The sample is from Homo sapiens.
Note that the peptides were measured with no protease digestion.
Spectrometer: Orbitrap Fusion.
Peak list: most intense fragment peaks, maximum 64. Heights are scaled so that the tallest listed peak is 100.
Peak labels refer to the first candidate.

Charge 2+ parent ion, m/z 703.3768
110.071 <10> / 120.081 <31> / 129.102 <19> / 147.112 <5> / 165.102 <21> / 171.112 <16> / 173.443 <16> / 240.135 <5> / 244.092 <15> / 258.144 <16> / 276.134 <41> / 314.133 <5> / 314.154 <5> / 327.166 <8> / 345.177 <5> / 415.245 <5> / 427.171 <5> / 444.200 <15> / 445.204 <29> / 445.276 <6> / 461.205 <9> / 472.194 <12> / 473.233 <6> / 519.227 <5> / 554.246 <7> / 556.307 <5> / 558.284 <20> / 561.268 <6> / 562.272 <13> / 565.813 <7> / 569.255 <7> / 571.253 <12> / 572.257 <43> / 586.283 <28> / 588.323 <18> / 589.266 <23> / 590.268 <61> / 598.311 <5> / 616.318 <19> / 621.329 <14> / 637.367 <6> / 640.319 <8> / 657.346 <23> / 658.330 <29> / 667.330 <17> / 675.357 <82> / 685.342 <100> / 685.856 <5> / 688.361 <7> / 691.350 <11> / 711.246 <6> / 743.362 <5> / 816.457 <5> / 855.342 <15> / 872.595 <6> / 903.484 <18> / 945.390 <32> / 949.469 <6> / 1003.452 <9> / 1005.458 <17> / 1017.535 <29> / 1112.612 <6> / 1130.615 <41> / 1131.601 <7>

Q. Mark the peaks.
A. 120.081 = imm. F | 129.102 = y1-H2O | 147.112 = y1 | 258.144 = y2-NH3 | 276.134 = b2 | 445.204 = internal-NSKD | 445.276 = y4 | 556.307 = y5-NH3 | 565.813 = y10++ | 688.361 = y6 | 816.457 = y7 | 903.484 = y8 | 1017.535 = y9 | 1112.612 = y10-H2O | 1130.615 = y10

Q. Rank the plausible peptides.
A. FQLNSKDQGLQK, confident